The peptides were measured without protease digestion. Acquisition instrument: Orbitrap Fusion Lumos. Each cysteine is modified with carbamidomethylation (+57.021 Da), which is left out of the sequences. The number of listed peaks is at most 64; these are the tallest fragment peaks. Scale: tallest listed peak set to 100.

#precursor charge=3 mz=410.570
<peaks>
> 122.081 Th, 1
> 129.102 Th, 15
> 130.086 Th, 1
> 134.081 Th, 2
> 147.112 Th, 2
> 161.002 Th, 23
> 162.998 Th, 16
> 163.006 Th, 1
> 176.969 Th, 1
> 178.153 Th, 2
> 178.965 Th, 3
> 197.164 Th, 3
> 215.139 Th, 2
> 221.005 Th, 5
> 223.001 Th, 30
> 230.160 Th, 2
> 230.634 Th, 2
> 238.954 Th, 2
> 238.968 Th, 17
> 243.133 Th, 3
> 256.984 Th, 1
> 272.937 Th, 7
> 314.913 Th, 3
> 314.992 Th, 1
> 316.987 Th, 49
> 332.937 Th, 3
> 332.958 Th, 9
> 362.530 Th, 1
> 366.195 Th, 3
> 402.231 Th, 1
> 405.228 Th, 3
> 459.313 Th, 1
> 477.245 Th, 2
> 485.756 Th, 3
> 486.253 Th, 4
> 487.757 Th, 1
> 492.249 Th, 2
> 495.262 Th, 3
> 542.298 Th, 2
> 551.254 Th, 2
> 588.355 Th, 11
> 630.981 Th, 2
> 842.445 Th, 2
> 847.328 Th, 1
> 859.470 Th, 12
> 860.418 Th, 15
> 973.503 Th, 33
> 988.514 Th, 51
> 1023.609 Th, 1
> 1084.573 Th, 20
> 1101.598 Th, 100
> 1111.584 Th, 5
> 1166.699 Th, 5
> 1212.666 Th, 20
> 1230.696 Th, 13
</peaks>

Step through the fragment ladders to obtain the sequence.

Precursor m/z 410.570, charge 3+, neutral mass 1228.688 Da.

The y ladder begins at 19.018 (water plus a proton) and is read from the C-terminus:
y1 147.112: +128.094 = K
y3 459.313: +312.201 = perhaps R + R
y4 588.355: +129.042 = E
y? 859.470: +271.115 = a gap that could be D + R
y? 988.514: +129.044 = E
y? 1101.598: +113.084 = L/I
Between the last y ion and the whole peptide (MH+): 128.10 = K

These steps get as far as KLE(271.115 Da)E(312.201 Da)K, leaving the gaps open. Mass does not tell L from I, so L stands for either.

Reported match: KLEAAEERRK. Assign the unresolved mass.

AAE accounts for the 271.115 gap (calc. 271.117).
RR accounts for the 312.201 gap (calc. 312.202).
The peptide's calculated mass is 1228.689 Da.

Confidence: secure, 99%
Ion assignments:
  129.102 y1-H2O
  130.086 y1-NH3
  147.112 y1
  230.160 y3++
  459.313 y3
  485.756 y8-H2O++
  542.298 b9++
  588.355 y4
  842.445 y7-NH3
  859.470 y7
  988.514 y8
  1084.573 y9-NH3
  1101.598 y9